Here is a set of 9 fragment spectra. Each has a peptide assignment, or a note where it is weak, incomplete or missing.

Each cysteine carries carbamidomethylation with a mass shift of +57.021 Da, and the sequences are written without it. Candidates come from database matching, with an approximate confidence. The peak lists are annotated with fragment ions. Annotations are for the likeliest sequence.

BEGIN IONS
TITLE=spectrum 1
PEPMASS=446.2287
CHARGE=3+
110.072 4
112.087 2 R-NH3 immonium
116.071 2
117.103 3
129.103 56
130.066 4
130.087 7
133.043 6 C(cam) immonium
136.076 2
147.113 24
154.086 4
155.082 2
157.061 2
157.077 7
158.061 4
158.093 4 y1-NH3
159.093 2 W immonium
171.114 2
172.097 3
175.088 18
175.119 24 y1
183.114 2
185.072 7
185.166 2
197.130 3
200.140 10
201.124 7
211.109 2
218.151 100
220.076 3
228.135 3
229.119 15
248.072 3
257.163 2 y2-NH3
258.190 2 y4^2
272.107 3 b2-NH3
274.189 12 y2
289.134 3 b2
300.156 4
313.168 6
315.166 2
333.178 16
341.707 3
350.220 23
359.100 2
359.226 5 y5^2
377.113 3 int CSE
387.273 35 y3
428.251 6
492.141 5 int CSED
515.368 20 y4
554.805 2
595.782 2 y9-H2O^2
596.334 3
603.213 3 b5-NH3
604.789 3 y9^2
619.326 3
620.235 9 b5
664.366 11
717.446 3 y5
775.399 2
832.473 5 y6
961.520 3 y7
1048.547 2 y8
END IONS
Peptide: KCSEDW[+15.9949]KLVR - very likely
Molecular formula: C57H93N17O18S
Error: +2.8 ppm
Residues whose order the peaks leave open: none

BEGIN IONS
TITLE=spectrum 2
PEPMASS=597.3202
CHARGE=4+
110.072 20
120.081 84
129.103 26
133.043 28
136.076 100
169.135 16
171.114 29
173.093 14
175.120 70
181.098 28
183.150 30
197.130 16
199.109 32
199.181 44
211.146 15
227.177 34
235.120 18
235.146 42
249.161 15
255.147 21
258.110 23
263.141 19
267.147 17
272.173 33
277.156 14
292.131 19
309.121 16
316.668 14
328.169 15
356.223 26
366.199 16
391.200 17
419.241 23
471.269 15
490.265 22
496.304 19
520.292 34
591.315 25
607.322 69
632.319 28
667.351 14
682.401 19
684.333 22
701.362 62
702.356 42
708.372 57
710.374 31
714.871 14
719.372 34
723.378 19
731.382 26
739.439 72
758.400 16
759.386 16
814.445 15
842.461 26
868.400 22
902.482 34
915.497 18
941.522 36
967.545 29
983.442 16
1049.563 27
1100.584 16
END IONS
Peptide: unidentified

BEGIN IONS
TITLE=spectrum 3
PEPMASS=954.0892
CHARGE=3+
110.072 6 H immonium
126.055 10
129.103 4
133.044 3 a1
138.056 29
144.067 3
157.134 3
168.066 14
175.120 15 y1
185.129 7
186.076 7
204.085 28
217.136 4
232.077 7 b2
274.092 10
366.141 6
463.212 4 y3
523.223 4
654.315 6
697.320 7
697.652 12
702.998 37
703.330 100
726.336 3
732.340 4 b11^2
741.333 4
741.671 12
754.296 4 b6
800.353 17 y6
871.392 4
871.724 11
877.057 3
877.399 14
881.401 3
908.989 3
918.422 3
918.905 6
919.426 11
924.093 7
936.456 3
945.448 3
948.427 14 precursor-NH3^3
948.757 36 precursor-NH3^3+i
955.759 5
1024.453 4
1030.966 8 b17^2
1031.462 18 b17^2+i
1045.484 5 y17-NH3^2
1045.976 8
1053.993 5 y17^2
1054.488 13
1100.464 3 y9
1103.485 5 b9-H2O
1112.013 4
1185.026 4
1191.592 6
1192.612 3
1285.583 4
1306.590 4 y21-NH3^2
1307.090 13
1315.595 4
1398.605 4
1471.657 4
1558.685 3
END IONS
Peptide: CAPFYN[+0.9840]NRPWRPAEGQDAHECQR - long shot

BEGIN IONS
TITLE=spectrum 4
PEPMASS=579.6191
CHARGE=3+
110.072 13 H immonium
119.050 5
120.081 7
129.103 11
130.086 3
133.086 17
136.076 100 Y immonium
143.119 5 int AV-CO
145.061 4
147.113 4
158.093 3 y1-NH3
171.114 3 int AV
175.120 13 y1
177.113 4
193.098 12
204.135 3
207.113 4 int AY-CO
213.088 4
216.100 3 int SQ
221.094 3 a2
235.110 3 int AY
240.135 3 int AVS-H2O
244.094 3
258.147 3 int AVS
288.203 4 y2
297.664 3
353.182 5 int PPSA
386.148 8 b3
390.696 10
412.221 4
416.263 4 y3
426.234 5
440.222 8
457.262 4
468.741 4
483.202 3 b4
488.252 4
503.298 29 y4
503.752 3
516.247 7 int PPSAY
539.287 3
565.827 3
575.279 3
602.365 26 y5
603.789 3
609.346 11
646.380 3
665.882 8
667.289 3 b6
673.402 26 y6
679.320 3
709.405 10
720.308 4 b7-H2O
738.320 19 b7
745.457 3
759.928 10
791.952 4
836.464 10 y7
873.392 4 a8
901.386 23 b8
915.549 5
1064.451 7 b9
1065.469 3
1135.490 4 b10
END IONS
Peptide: [+27.9949]-GYHPPSAYYAVSQLR - likely

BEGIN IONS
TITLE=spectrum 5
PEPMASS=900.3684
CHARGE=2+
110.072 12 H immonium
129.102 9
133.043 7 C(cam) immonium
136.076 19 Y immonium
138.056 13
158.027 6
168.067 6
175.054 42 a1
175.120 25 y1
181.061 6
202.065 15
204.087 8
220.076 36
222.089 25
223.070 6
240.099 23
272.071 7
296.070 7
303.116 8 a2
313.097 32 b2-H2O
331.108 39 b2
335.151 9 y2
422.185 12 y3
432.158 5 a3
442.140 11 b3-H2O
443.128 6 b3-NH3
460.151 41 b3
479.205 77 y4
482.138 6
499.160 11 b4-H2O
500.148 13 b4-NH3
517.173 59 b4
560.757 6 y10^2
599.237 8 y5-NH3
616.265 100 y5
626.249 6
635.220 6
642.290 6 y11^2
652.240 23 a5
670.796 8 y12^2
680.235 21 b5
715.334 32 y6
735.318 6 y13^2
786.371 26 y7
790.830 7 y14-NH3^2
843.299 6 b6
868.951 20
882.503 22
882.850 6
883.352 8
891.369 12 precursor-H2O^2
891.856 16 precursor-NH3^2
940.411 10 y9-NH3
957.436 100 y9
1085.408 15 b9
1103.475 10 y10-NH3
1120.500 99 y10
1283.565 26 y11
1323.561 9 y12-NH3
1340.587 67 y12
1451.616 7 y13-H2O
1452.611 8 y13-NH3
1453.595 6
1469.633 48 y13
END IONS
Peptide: [+42.0106]-CQEGYYGNAVHGSCR - very likely
Molecular formula: C73H106N24O26S2
Error: +3.9 ppm
Residues whose order the peaks leave open: C1-Q2, G7-N8

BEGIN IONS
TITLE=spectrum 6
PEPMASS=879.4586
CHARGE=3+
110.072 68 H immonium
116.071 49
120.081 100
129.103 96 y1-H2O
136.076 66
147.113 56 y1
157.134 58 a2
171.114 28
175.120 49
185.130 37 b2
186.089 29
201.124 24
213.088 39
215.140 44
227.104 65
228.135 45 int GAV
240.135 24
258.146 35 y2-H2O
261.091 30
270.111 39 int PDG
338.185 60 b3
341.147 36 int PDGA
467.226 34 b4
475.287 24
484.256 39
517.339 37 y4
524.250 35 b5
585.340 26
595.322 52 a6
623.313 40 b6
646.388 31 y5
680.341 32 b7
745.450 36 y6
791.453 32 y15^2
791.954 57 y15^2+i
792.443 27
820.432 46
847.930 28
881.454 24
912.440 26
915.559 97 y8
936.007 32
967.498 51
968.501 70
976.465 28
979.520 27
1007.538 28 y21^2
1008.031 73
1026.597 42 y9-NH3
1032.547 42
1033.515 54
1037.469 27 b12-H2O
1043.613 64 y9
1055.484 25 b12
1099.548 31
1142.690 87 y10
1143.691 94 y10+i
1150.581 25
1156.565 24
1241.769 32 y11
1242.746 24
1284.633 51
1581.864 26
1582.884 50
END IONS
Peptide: ALH[+15.9949]EGVGSGSGSPDGAVVQGLVEKLEK - likely

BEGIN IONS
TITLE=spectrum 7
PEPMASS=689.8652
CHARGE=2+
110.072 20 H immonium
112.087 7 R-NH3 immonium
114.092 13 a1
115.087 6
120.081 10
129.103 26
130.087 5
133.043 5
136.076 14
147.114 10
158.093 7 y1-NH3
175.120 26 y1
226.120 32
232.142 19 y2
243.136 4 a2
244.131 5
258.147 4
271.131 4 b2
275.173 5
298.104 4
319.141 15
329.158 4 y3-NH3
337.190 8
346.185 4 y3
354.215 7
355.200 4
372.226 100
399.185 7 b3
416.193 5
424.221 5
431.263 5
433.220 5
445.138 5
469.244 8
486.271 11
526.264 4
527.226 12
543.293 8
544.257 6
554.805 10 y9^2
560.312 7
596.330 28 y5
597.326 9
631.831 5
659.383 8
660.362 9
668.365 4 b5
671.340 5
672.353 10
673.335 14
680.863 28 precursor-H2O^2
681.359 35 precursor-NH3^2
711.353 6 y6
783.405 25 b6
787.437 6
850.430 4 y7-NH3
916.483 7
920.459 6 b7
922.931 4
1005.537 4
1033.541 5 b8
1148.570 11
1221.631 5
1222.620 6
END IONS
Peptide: [+42.0106]-VEQIRDHINGR - very likely
Molecular formula: C57H95N21O19
Error: +3.3 ppm
Residues whose order the peaks leave open: V1-E2, I4-R5

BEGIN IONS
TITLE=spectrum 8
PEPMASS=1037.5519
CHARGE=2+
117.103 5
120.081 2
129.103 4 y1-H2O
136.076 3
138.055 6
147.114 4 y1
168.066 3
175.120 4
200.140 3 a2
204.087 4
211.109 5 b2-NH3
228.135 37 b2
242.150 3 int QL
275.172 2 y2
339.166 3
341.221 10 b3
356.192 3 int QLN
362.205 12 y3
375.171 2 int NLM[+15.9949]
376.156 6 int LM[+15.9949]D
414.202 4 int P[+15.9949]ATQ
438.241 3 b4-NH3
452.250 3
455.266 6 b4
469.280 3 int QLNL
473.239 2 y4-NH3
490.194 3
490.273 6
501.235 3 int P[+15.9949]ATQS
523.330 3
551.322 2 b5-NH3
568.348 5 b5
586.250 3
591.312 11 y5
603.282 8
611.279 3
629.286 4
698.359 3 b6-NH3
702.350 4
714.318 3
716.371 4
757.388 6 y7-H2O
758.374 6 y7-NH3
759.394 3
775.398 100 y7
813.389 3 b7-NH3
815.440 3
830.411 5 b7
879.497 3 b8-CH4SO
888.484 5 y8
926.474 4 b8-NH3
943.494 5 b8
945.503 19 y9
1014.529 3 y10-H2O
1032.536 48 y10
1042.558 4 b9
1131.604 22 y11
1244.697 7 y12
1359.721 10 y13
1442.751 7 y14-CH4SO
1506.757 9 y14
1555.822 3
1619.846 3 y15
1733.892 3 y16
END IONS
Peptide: VQLNLM[+15.9949]DLVSGIP[+15.9949]ATQSQK - likely

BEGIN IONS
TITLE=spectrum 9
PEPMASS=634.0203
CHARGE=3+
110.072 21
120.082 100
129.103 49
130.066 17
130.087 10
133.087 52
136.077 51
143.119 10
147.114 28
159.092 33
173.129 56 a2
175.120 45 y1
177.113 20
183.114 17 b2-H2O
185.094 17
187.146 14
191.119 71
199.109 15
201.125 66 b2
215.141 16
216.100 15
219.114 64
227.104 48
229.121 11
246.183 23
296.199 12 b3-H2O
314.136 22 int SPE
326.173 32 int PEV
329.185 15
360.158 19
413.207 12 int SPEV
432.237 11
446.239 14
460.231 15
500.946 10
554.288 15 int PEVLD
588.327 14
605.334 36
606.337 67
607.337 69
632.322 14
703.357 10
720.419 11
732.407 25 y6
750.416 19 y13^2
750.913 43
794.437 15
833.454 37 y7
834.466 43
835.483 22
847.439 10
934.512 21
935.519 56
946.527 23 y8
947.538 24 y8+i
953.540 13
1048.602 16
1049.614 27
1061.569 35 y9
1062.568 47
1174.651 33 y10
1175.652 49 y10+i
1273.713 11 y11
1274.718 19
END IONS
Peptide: LSLSPEVLDLTSNS[+27.9949]LKR - long shot; else LSLSPEVLDLTS[+27.9949]NSLKR - long shot; else LSLSPEVLDLTSNSLK[+27.9949]R - long shot

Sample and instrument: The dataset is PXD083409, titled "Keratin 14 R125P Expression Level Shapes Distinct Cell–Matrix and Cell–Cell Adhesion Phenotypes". Taxonomy: Homo sapiens. The proteins underwent trypsin digestion. Instrument = Q Exactive HF.